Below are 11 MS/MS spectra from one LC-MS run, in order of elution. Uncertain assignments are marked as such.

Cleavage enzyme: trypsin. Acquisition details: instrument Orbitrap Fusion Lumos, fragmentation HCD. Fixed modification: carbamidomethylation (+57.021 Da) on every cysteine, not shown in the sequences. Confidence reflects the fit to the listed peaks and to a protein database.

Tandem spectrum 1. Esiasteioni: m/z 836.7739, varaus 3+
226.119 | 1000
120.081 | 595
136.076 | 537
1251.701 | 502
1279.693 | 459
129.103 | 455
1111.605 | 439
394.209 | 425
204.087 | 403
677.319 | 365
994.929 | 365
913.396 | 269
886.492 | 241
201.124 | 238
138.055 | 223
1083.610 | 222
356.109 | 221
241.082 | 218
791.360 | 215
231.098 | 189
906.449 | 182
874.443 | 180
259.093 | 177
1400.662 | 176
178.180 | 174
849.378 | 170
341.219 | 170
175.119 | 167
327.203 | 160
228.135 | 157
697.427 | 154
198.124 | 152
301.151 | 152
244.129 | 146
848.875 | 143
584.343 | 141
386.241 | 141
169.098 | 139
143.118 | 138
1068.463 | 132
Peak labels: 1400.662: y13; 906.449: y17++; 244.129: b2; 301.151: b3; 584.343: b6; 697.427: b7; 129.103: y1-H2O; 874.443: y17-CH4SO++; 226.119: b2-H2O
Proposed peptide: DKGIGLIPTVNSPGHM(+15.99)DAILNAMK
P(correct): 0.40
Alternatives: DKGIGLIPTVNSPGHMDAILNAM(+15.99)K (confidence 0.20)

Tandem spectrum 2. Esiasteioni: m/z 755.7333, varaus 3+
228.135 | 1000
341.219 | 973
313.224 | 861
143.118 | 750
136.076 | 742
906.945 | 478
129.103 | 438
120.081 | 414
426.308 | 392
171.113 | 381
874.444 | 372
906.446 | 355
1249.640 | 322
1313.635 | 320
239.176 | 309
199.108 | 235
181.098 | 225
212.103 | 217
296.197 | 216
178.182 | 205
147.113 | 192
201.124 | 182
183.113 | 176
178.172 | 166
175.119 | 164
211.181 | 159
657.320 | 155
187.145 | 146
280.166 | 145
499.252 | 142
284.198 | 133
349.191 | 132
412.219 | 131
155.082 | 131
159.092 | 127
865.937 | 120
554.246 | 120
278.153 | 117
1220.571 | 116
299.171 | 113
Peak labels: 147.113: y1; 278.153: y2; 349.191: y3; 1313.635: y12; 657.320: y12++; 906.446: y17++; 171.113: b2; 228.135: b3; 341.219: b4; 129.103: y1-H2O; 1249.640: y12-CH4SO; 874.444: y17-CH4SO++; 143.118: a2; 313.224: a4; 284.198: IGL internal; 299.171: LNA internal; 412.219: PTVN internal; 499.252: PTVNS internal; 906.945: y17++ isotope
Proposed peptide: GIGLIPTVNSPGHM(+15.99)DAILNAMK
P(correct): 0.90
Molecular formula: C98H165N27O30S2 | Stretches of unproven order: G1-I2, P6-S10, P11-N19

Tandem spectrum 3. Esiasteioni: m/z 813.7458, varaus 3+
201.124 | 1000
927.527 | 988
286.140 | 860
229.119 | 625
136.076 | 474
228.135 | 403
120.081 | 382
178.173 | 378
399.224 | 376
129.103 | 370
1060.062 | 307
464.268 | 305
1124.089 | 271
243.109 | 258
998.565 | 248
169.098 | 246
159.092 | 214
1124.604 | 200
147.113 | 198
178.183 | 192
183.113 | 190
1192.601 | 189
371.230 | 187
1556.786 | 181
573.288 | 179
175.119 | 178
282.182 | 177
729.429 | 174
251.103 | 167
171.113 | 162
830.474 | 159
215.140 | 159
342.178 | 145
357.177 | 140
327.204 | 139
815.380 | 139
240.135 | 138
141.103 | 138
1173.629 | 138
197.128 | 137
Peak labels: 147.113: y1; 229.119: b2; 286.140: b3; 399.224: b4; 129.103: y1-H2O; 201.124: a2; 371.230: a4; 282.182: IPA internal
Proposed peptide: DIGLIPAINSPGHMDAM(+15.99)LVAMEK
P(correct): 0.25
Alternatives: DIGLIPAINSPGHM(+15.99)DAMLVAMEK (confidence 0.20); DIGLIPAINSPGHMDAMLVAM(+15.99)EK (confidence 0.10)

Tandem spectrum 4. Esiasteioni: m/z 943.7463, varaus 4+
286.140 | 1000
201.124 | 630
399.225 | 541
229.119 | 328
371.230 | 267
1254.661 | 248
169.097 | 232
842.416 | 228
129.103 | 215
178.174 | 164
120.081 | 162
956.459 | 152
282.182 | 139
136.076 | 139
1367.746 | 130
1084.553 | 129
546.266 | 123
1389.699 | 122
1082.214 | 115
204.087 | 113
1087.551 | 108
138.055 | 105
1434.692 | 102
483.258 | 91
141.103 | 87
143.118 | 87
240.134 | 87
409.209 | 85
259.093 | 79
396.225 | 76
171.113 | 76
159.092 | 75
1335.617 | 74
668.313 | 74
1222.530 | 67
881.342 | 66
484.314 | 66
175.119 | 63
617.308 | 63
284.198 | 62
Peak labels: 409.209: y3; 546.266: y4; 617.308: y5; 842.416: y7; 956.459: y8; 1084.553: y9; 1254.661: y11; 1367.746: y12; 1389.699: y25++; 1087.551: y30+++; 229.119: b2; 286.140: b3; 399.225: b4; 129.103: y1-H2O; 201.124: a2; 371.230: a4; 141.103: PA-CO internal; 143.118: IG-CO internal; 169.097: PA internal; 171.113: IG internal; 282.182: IPA internal; 284.198: IGL internal; 396.225: PAIN internal; 483.258: PAINS internal; 120.081: F immonium
Proposed peptide: DIGLIPAINSPGHMDAMLVAMEKLGIKNPQAHFDK
P(correct): 0.90
Molecular formula: C167H271N45O48S3 | Stretches of unproven order: D1-I2, P6-S10, P11-K23, G25-I26, P29-Q30, F33-K35

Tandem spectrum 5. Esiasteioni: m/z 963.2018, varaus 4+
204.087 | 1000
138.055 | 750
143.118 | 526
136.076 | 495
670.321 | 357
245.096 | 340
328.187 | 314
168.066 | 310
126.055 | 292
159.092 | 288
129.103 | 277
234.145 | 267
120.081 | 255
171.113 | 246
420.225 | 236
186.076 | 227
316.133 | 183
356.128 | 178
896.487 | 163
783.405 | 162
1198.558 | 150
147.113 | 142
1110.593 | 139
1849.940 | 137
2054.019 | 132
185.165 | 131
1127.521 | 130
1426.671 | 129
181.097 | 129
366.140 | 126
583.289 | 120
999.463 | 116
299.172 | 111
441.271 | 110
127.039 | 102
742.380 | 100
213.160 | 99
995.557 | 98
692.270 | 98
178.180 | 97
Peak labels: 147.113: y1; 234.145: y2; 420.225: y3; 583.289: y4; 670.321: y5; 783.405: y6; 896.487: y7; 995.557: y8; 1110.593: y9; 171.113: b2; 299.172: b3; 129.103: y1-H2O; 742.380: y12-NH3++; 143.118: a2; 316.133: PM(+15.99)A internal; 328.187: DVL internal; 441.271: DVLI internal; 692.270: PM(+15.99)AFND internal; 120.081: F immonium; 136.076: Y immonium; 159.092: W immonium
Proposed peptide: GLQPM(+15.99)AFNDGFYYEDKDDVQFDKDVLISYWSK
P(correct): 0.90
Molecular formula: C177H249N39O56S | Stretches of unproven order: G1-L2, P4-K23

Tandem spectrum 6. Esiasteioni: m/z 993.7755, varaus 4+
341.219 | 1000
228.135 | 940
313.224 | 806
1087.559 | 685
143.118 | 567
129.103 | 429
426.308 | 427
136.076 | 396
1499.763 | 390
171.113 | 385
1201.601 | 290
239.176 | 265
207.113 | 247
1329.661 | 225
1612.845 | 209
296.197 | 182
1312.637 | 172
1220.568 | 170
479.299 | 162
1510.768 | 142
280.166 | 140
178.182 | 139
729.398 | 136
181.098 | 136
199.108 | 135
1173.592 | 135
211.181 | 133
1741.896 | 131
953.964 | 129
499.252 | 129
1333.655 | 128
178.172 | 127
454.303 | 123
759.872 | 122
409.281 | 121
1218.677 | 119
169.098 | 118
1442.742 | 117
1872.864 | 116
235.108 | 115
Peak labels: 479.299: y4; 729.398: y6; 1087.559: y9; 1201.601: y10; 1329.661: y11; 1442.742: y12; 1499.763: y13; 1612.845: y14; 1741.896: y15; 1510.768: y27++; 1173.592: y32+++; 171.113: b2; 228.135: b3; 341.219: b4; 454.303: b5; 129.103: y1-H2O; 1312.637: y11-NH3; 143.118: a2; 313.224: a4; 426.308: a5; 181.098: PT-H2O internal; 199.108: PT internal; 207.113: FS-CO internal; 235.108: FS internal; 499.252: PTVNS internal; 136.076: Y immonium
Proposed peptide: GIGLIPTVNSPGHMDAILNAMKELGIQNPNFSYFGKK
P(correct): 0.90
Molecular formula: C179H283N47O51S2 | Stretches of unproven order: G1-I2, P6-S10, P11-K22, P29-F31, S32-Y33, F34-K37

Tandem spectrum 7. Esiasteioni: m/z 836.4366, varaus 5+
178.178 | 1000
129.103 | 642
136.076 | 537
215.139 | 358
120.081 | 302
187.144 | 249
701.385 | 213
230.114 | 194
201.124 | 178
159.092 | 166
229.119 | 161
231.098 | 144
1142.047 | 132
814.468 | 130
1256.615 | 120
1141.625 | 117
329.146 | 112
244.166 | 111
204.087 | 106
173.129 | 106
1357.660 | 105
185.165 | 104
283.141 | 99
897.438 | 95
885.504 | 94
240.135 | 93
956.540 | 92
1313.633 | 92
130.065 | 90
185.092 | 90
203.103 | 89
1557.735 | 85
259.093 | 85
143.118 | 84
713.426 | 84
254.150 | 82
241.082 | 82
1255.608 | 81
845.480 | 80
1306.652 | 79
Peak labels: 244.166: y2; 701.385: y6; 814.468: y7; 885.504: y8; 956.540: y9; 1141.625: y11; 215.139: b2; 713.426: b7; 129.103: y1-H2O; 187.144: a2; 329.146: AQE internal
Proposed peptide: TLVNSVVAQEAVTQIVEVGTM(+15.99)VTHVGDENGQAAIAEEKPK
P(correct): 0.60

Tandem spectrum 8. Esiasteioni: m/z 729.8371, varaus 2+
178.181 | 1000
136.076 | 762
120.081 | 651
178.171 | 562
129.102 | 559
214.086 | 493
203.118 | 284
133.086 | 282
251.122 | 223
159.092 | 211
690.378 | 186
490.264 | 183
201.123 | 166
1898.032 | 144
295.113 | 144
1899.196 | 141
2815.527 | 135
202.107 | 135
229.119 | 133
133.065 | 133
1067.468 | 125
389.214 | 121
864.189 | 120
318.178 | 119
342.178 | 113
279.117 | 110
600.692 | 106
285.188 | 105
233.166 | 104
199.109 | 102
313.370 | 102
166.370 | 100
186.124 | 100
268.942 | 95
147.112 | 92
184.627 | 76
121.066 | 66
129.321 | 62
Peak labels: 147.112: y1; 318.178: y3; 389.214: y4; 490.264: y5; 690.378: y7; 1067.468: y10; 279.117: b2; 129.102: y1-H2O; 186.124: y2-H2O; 251.122: a2; 120.081: F immonium
Proposed peptide: FMLDDM(+15.99)SITANGK
P(correct): 0.98
Molecular formula: C61H99N15O22S2 | Stretches of unproven order: F1-M2, D4-M6, S7-I8, N11-G12

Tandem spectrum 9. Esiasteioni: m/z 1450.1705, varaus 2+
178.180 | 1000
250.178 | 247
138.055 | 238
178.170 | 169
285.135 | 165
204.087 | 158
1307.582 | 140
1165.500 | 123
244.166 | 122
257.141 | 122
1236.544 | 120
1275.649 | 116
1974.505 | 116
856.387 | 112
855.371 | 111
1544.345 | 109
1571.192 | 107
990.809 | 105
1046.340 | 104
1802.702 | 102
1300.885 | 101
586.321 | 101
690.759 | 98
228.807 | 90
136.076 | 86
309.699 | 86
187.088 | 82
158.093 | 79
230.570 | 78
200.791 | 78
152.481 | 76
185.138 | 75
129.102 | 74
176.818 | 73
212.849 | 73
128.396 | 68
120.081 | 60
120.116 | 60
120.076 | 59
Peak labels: 244.166: y2; 586.321: y5; 285.135: b2; 855.371: b8; 1165.500: b10; 1236.544: b11; 1307.582: b12; 129.102: y1-H2O; 257.141: a2; 120.081: F immonium; 136.076: Y immonium
Proposed peptide: HFANANAEYFAADYESAEQALNEVPK
P(correct): 0.90
Molecular formula: C129H183N33O44 | Stretches of unproven order: H1-F2, A3-E8, Y9-F10, D13-L21, N22-V24, P25-K26

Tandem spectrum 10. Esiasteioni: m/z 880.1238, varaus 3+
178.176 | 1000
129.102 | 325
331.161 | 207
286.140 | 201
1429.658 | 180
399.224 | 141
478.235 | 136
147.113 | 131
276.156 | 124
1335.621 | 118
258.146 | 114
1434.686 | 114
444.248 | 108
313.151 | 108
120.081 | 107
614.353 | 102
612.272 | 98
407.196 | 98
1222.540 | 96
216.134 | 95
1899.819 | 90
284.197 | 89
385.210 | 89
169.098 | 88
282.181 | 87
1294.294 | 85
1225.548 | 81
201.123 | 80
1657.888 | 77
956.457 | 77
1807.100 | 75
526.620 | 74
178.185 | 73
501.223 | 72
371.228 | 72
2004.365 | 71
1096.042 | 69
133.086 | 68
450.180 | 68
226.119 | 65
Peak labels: 147.113: y1; 276.156: y2; 407.196: y3; 478.235: y4; 1429.658: y13; 956.457: y18++; 216.134: b2; 331.161: b3; 444.248: b4; 614.353: b6; 129.102: y1-H2O; 258.146: y2-H2O; 313.151: b3-H2O; 282.181: IPA internal; 284.197: IGL internal; 286.140: DIG internal; 399.224: DIGL internal
Proposed peptide: SKDIGLIPAINSPGHMDAMLVAMEK
P(correct): 0.90
Molecular formula: C114H192N30O35S3 | Stretches of unproven order: S1-K2, G5-L6, P8-S12, P13-V21

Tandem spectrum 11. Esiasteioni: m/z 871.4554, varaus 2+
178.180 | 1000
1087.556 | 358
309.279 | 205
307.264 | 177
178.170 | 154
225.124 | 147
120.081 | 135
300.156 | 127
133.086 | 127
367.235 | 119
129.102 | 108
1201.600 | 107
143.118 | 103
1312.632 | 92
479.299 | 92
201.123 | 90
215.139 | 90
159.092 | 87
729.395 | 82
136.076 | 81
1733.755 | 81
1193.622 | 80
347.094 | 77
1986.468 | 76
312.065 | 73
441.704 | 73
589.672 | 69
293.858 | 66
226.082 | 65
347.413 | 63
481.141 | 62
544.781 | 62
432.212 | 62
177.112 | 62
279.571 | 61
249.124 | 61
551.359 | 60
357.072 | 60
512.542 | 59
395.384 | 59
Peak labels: 479.299: y4; 729.395: y6; 1087.556: y9; 1201.600: y10; 300.156: b3; 129.102: y1-H2O; 1312.632: y11-NH3; 225.124: b2-H2O; 215.139: a2; 120.081: F immonium; 136.076: Y immonium
Proposed peptide: ELGIQNPNFSYFGKK
P(correct): 0.90
Molecular formula: C81H120N20O23 | Stretches of unproven order: E1-G3, I4-Q5, P7-F9, S10-Y11, F12-K15